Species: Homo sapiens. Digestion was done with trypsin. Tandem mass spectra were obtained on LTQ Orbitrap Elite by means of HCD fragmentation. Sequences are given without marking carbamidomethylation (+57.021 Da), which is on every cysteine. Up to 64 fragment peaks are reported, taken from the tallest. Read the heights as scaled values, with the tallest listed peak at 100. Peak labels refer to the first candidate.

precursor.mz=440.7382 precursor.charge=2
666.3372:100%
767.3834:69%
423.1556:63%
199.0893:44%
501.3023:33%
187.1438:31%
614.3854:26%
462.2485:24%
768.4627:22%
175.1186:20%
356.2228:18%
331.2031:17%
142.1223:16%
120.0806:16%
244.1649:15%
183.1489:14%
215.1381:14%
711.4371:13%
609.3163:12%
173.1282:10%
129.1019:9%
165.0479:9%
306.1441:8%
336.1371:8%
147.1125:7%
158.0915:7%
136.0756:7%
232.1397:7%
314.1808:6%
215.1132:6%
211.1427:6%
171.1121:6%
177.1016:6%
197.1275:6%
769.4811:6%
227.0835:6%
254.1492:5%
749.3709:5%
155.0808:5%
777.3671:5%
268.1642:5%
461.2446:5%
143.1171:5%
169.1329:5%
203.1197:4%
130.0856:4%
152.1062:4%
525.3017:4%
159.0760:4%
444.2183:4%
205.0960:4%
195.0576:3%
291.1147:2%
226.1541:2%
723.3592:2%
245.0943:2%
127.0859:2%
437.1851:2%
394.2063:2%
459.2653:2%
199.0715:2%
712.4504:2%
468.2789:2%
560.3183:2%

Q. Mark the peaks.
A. 175.1186 = y1; 232.1397 = y2; 462.2485 = y4; 609.3163 = y5; 666.3372 = y6; 767.3834 = y7; 215.1381 = b2; 158.0915 = y1-NH3; 215.1132 = y2-NH3; 314.1808 = y3-NH3; 749.3709 = y7-H2O; 197.1275 = b2-H2O; 254.1492 = b3-H2O; 187.1438 = a2; 244.1649 = a3; 159.0760 = int TG; 177.1016 = int GF-CO; 205.0960 = int GF; 306.1441 = int TGF; 336.1371 = int GFM; 437.1851 = int TGFM; 120.0806 = imm. F

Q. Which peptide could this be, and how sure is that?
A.
#1 ITGFMVGR	99%

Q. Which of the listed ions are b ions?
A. b2.

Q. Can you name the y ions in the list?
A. y1, y2, y4, y5, y6 and y7.